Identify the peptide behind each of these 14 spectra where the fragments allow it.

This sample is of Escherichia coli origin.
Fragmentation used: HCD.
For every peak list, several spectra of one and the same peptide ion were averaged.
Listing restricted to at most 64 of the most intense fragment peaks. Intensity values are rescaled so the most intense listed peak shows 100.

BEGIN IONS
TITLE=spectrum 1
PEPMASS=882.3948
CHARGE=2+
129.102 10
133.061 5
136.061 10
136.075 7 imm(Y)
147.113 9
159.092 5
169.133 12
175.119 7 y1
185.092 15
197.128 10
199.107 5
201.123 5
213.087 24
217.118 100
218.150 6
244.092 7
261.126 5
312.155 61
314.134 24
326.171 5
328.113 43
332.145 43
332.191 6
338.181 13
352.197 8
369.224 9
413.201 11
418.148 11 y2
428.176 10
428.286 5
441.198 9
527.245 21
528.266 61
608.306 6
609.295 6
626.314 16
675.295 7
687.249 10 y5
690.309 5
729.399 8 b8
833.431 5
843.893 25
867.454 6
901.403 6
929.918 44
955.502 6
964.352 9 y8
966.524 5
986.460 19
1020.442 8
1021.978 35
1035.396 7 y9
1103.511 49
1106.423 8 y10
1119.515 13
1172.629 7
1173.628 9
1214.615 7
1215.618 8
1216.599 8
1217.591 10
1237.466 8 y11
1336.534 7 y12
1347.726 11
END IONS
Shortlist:
  ASLGVVMAAGGYPGDY(ph)R: medium, 70%
  ASLGVVMAAGGY(ph)PGDYR: very low, 20%
Same sequence; the site is what is uncertain.
Species: Escherichia coli

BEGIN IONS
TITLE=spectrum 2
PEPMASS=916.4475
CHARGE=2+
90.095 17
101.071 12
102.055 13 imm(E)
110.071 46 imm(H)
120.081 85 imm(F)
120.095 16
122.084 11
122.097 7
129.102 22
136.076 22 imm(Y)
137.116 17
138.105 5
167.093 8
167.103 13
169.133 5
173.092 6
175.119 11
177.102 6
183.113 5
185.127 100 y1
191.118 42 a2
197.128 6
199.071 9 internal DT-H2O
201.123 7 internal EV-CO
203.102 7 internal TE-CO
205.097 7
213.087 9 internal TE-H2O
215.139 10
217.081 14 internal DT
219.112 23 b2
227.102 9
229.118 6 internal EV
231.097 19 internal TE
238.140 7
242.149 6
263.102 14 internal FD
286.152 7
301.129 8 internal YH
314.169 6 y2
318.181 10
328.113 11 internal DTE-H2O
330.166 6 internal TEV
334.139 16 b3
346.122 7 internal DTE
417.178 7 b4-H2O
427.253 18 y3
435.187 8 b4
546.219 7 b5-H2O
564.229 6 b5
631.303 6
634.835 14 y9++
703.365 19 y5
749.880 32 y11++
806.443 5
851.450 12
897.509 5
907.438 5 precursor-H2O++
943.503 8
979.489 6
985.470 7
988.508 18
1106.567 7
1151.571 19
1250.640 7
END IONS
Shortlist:
  AFDTEVYHR(+10)FEIER(+10): high, 99%
Calculated monoisotopic mass: 1830.8804 Da
Species: Escherichia coli

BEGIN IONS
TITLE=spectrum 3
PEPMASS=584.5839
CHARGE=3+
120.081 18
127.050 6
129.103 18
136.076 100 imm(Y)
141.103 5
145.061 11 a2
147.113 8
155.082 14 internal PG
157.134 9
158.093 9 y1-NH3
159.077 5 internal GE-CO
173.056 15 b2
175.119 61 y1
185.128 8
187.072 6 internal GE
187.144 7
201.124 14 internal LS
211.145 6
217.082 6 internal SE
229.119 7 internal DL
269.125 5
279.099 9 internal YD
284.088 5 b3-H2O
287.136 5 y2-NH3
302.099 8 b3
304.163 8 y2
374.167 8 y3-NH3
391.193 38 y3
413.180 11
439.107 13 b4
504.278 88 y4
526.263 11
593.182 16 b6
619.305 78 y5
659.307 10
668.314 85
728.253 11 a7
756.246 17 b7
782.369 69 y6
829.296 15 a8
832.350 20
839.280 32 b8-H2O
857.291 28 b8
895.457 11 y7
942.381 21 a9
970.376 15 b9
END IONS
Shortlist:
  DGEDPGYTLYDLSER and a sodium ion in place of a proton (+21.982 Da), position not fixed by the fragments: high, 99%

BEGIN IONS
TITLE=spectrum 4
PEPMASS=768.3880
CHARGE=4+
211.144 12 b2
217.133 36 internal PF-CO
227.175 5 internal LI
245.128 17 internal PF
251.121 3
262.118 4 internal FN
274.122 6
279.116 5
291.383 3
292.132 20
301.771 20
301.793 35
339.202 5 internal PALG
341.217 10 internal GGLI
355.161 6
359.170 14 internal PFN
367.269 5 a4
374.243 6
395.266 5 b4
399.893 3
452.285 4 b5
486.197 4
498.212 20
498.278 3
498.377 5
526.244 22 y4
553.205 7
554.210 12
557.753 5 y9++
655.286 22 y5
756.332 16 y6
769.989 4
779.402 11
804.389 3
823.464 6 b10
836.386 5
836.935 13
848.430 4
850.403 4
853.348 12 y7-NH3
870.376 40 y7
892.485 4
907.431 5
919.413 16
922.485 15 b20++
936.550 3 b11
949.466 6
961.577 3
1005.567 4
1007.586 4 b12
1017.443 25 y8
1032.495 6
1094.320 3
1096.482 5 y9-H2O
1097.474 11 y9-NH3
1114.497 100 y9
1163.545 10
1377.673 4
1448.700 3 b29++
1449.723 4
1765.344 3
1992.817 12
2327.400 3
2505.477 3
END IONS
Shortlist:
  LPALGGSGGLIAIDHEGN(deam)VALPFNTEGMYR: fairly high, 90%
Calculated monoisotopic mass: 3069.5230 Da
Species: Escherichia coli

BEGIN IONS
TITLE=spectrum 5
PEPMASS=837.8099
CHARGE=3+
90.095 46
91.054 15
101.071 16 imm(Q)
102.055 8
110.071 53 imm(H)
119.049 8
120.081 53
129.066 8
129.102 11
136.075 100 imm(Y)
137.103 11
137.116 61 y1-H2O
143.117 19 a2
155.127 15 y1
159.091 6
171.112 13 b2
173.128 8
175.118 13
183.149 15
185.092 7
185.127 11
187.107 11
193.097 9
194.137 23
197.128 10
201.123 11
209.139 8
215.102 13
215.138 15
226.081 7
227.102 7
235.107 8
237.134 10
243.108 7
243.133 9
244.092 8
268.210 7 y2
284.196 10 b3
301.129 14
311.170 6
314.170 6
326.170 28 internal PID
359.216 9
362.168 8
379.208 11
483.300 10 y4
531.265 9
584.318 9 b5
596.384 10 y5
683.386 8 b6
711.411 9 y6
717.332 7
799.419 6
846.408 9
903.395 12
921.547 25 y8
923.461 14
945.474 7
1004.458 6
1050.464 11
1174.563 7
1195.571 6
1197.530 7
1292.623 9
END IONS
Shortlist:
  GIIYHVDATQSVGK(+8)LPIDLSQLK(+8): fairly high, 90%
Calculated monoisotopic mass: 2510.4079 Da
Species: Escherichia coli

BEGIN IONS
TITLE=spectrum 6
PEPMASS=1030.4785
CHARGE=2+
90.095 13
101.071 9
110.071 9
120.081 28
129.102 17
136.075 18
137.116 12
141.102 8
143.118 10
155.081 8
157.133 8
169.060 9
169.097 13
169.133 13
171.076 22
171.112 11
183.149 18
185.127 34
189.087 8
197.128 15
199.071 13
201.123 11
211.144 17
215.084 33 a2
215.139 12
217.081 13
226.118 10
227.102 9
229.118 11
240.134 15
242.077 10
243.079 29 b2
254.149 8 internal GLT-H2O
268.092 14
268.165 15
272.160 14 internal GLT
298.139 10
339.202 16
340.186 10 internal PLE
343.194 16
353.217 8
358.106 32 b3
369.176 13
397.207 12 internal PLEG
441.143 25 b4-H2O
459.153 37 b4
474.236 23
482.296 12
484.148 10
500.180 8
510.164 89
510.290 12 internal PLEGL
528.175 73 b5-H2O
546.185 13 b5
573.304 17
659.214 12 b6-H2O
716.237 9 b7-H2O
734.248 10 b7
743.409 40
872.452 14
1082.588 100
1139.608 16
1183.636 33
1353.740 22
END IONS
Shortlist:
  C(pyrocam)VDTSMGLTPLEGLVMGTR(pyrocam): fairly high, 90%
Calculated monoisotopic mass: 2058.9424 Da
Species: Escherichia coli

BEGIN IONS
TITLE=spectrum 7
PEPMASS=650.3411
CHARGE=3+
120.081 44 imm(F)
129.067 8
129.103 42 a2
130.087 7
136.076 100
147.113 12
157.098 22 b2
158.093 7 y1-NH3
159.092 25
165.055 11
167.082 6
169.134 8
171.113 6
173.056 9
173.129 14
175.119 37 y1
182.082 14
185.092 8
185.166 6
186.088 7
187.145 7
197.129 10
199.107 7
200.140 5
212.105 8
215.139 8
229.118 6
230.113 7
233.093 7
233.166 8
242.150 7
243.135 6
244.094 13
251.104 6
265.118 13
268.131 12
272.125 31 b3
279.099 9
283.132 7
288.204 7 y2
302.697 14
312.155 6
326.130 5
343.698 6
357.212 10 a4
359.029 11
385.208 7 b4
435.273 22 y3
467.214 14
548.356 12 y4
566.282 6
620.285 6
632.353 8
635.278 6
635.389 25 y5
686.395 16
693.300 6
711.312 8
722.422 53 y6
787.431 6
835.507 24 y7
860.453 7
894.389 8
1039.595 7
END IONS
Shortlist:
  GVDITQNGGSGQLSSIFIR: high, 99%
Calculated monoisotopic mass: 1948.0014 Da
Species: Escherichia coli

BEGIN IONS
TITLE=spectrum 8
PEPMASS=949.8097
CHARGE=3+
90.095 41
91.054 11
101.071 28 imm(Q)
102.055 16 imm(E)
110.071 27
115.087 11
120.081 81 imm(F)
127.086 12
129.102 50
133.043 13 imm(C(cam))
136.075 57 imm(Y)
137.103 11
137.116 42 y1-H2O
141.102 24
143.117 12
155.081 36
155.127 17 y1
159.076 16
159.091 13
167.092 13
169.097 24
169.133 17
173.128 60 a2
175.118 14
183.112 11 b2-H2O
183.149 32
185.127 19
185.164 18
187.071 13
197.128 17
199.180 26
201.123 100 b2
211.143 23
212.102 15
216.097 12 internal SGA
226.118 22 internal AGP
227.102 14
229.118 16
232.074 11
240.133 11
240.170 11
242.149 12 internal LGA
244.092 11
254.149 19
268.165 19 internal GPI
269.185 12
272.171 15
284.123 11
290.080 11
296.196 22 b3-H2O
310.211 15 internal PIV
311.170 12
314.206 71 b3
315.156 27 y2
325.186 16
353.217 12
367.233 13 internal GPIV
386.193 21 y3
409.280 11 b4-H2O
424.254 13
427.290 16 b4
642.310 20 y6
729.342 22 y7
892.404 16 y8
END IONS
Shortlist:
  SILILGAGPIVIGQAC(cm)EFDYSGAQAC(cam)K(+8): fairly high, 90%
Calculated monoisotopic mass: 2846.4074 Da
Species: Escherichia coli

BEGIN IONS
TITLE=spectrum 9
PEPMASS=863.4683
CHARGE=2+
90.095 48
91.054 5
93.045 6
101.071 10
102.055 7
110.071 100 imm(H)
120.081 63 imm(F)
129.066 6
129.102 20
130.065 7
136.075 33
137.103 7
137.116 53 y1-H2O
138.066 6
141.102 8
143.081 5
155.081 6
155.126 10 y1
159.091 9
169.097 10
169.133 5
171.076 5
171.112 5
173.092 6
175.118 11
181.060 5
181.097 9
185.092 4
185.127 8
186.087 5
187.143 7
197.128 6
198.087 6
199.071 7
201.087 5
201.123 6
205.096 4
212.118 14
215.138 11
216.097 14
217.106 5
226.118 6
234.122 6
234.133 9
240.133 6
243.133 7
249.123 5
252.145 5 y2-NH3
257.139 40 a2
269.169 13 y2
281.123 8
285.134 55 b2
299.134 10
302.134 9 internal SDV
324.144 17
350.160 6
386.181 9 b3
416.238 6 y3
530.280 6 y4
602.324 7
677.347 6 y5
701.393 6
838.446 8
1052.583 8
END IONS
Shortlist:
  HFTLK(+8)SDVLFNFNK(+8): high, 99%
Calculated monoisotopic mass: 1724.9221 Da
Species: Escherichia coli

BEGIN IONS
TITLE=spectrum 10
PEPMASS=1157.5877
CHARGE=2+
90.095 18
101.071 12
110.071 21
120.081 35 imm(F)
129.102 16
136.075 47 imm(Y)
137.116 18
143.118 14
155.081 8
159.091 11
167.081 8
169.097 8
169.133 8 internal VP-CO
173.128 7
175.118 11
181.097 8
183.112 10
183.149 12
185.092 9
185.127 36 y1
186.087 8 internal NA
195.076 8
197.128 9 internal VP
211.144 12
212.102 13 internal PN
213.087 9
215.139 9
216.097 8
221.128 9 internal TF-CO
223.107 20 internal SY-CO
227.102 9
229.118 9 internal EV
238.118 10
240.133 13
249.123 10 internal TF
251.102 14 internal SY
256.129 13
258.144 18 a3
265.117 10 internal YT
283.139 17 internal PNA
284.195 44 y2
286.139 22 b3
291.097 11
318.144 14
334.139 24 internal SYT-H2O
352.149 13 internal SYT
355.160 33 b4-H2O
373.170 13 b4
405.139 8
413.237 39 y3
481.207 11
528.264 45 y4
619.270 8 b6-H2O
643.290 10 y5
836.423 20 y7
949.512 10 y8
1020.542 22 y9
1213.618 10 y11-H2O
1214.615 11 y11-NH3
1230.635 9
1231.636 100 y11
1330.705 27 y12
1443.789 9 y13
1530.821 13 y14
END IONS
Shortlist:
  DGISYTFSIVPNALGK(+8)DDEVR(+10): high, 99%
Calculated monoisotopic mass: 2313.1608 Da
Species: Escherichia coli

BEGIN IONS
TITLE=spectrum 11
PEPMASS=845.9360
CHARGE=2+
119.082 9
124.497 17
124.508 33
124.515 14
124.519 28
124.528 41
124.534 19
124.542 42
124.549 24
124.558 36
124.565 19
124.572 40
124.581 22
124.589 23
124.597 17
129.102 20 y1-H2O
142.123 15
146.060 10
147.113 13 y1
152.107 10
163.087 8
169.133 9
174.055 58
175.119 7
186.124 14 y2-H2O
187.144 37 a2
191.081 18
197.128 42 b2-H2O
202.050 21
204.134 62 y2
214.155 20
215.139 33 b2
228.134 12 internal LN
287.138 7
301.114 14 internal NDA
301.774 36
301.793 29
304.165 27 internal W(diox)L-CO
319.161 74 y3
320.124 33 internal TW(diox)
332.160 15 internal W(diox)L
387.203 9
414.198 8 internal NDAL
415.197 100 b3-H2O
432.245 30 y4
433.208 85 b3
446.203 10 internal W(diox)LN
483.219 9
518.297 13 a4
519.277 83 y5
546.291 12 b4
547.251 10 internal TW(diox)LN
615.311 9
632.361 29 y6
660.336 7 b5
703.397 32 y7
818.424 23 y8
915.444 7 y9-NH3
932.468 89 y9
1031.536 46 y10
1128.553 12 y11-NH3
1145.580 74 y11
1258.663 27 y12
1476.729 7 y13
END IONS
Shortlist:
  LTW(diox)LNVNDALSIDGK: high, 99%
Calculated monoisotopic mass: 1689.8574 Da
Species: Escherichia coli

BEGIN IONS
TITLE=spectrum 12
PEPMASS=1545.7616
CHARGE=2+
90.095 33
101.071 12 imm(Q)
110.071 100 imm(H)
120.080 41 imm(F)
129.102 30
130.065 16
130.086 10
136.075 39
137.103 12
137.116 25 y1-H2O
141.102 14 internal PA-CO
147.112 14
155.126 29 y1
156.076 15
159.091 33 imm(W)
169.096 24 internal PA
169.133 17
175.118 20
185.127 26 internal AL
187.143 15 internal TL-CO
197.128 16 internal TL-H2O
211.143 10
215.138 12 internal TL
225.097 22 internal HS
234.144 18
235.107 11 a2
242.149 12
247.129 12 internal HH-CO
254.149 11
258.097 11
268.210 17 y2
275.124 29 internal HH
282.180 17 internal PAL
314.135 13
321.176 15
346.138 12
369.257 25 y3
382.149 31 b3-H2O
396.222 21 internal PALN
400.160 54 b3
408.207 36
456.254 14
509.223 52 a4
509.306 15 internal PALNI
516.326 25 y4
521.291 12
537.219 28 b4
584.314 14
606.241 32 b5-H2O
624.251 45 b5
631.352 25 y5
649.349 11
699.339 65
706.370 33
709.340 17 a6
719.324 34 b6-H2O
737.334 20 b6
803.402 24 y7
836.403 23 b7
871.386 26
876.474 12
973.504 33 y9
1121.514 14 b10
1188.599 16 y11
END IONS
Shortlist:
  FDHHSIVGNNWSPALNISQGLGDDFTLK(+8): high, 99%
Calculated monoisotopic mass: 3089.5086 Da
Species: Escherichia coli

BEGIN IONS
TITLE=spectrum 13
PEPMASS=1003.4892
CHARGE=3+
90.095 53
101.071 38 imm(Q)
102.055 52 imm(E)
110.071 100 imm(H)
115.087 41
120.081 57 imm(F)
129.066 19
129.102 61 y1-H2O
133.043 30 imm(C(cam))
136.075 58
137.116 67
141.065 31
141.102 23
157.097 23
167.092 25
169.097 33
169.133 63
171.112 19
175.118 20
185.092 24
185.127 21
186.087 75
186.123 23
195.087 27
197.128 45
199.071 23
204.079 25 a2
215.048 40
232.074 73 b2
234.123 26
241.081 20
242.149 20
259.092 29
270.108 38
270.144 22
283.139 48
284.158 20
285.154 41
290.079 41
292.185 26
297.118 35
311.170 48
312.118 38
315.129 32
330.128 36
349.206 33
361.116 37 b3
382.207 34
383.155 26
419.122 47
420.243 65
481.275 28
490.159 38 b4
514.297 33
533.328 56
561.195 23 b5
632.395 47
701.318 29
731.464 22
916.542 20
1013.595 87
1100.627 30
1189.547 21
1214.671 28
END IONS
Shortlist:
  AC(cam)EEAAEGQVVS(cam)PVNFNSPGQVVIAGH(cam)K: low, 45%
  AC(cam)EEAAE(cam)GQVVS(cam)PVNFNSPGQVVIAGHK: very low, 10%
Same sequence; the site is what is uncertain.

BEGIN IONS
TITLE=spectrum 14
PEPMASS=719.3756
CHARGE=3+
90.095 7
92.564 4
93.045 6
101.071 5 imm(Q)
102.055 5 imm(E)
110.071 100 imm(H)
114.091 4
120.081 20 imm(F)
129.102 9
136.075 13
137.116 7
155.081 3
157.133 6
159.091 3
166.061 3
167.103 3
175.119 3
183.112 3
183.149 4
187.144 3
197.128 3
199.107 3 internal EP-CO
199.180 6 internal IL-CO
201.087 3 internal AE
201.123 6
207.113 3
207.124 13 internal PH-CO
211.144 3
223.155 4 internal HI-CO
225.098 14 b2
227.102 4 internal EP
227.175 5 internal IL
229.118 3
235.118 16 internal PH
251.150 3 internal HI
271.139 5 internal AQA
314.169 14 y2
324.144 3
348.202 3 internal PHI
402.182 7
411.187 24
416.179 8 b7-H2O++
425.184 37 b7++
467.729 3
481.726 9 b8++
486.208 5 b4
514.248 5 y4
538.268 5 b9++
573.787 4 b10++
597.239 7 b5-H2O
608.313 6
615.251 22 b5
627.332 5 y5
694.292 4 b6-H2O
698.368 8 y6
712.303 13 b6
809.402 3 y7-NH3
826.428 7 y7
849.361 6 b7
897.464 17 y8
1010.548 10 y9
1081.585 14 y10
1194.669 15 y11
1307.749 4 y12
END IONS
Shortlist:
  HSFNEPHILAIAQAIAEER(+10): high, 99%
Calculated monoisotopic mass: 2155.1050 Da
Species: Escherichia coli